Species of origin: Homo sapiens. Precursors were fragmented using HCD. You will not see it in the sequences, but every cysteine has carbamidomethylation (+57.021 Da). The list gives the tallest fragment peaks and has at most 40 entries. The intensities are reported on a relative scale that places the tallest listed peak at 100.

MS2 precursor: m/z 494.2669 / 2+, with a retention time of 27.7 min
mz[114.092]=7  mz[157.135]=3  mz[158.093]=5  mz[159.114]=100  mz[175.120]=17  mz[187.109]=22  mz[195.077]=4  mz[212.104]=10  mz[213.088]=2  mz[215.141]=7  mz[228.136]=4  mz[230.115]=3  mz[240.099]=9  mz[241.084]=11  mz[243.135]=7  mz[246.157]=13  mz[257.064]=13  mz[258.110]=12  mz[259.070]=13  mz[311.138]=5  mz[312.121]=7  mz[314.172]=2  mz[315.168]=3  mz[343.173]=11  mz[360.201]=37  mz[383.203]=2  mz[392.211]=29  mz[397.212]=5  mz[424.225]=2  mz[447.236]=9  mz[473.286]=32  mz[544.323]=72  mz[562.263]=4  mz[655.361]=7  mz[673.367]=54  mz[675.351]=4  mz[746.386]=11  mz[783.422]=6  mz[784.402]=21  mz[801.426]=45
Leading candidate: SVQEALNAR, very high, 99%
Chemical formula: C40H70N14O15
Monoisotopic mass: 986.5145 Da
Precursor error: +4.8 ppm
Bond coverage: 7 of 8
Protein: Cytosolic carboxypeptidase 1 (AGTPBP1, Q9UPW5)
Position in protein: 786-794
Organism: Homo sapiens
Residues the ladder does not order: S1-V2
Annotation: y1+ at 175.120, y2+ at 246.157, y3+ at 360.201, y4+ at 473.286, y5+ at 544.323, y6+ at 673.367, y7+ at 801.426, b2+ at 187.109, b3+ at 315.168, y1-NH3+ at 158.093, y3-NH3+ at 343.173, y6-H2O+ at 655.361, y7-H2O+ at 783.422, y7-NH3+ at 784.402, y7-H2O++ at 392.211, a2+ at 159.114, internal-VQ at 228.136, internal-QE-CO at 230.115, internal-QE-H2O at 240.099, internal-QE at 258.110, internal-EAL at 314.172